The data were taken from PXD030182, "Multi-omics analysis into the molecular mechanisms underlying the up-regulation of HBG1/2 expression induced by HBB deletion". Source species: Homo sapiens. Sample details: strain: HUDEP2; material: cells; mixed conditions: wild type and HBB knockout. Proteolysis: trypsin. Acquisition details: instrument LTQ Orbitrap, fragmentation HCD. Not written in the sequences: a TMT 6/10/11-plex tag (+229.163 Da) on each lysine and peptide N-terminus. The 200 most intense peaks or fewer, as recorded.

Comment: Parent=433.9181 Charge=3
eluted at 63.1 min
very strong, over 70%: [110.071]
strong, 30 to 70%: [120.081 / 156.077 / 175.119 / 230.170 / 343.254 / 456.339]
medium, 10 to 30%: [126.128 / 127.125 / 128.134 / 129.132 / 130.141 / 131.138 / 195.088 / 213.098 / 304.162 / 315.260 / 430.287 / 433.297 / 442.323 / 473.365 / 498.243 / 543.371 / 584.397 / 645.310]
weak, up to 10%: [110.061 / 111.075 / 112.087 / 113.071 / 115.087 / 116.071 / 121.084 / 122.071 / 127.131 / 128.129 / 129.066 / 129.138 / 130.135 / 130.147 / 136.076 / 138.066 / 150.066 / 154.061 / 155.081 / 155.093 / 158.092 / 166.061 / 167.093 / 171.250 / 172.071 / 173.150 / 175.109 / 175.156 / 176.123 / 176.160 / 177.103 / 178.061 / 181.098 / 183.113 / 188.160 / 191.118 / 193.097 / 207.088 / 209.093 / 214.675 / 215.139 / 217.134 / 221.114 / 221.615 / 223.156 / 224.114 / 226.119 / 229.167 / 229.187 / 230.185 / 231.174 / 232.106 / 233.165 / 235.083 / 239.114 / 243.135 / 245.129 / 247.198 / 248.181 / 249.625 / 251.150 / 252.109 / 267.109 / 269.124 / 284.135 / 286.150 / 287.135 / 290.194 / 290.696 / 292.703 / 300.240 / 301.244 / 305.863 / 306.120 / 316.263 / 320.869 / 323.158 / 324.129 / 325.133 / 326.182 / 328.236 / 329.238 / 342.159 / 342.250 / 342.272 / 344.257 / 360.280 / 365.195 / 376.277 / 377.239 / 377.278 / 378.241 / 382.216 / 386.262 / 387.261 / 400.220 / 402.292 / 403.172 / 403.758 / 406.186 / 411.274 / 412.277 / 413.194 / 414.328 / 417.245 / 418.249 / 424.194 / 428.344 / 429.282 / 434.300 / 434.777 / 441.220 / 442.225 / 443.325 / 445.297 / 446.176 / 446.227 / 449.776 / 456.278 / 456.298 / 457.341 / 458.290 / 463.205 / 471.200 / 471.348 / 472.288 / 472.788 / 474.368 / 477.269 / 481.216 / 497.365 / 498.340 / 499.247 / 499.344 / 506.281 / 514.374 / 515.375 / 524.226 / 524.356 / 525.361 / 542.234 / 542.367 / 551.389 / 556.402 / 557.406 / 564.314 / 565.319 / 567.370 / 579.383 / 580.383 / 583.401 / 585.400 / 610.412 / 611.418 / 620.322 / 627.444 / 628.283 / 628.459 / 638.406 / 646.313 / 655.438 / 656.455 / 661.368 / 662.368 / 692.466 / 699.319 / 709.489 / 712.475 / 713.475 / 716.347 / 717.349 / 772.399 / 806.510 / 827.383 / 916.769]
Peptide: LIQAFGHER
Conf.: almost certain, 99%
Monoisotopic mass: 1298.7298 Da; Precursor mass error: +2.0 ppm; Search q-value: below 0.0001; Protein: Centrosome-associated protein ALMS1 (ALMS1, Q8TCU4); Residues: 3790-3798
Peak assignments: 110.071 (imm H); 111.075 (imm H iso1); 112.087 (imm R-17); 120.081 (imm F); 121.084 (imm F iso1); 126.128 (tag reporter); 127.125 (tag reporter); 127.131 (tag reporter); 128.129 (tag reporter); 128.134 (tag reporter); 129.132 (tag reporter); 129.138 (tag reporter); 130.135 (tag reporter); 130.141 (tag reporter); 130.147 (tag reporter); 131.138 (tag reporter); 158.092 (y1-17); 167.093 (int GH-28); 175.119 (y1); 176.123 (y1 iso1); 195.088 (int GH); 221.114 (y3(2+)); 221.615 (y3(2+) iso1); 230.170 (whole tag); 231.174 (whole tag iso1); 239.114 (int HE-28); 249.625 (y4(2+)); 267.109 (int HE); 286.150 (y2-18); 287.135 (y2-17); 304.162 (y2); 306.120 (int GHE-18); 315.260 (a1); 316.263 (a1 iso1); 323.158 (y5(2+)); 324.129 (int GHE); 325.133 (int GHE iso1); 342.159 (int FGH); 343.254 (b1); 344.257 (b1 iso1); 413.194 (int AFGH); 424.194 (y3-17); 428.344 (a2); 441.220 (y3); 442.225 (y3 iso1); 456.339 (b2); 457.341 (b2 iso1); 471.200 (int FGHE); 481.216 (y4-17); 498.243 (y4); 499.247 (y4 iso1); 556.402 (a3); 557.406 (a3 iso1); 567.370 (b3-17); 584.397 (b3); 585.400 (b3 iso1); 627.444 (a4); 628.283 (y5-17); 638.406 (b4-17); 645.310 (y5); 646.313 (y5 iso1); 655.438 (b4); 699.319 (y6-17); 716.347 (y6); 717.349 (y6 iso1); 827.383 (y7-17)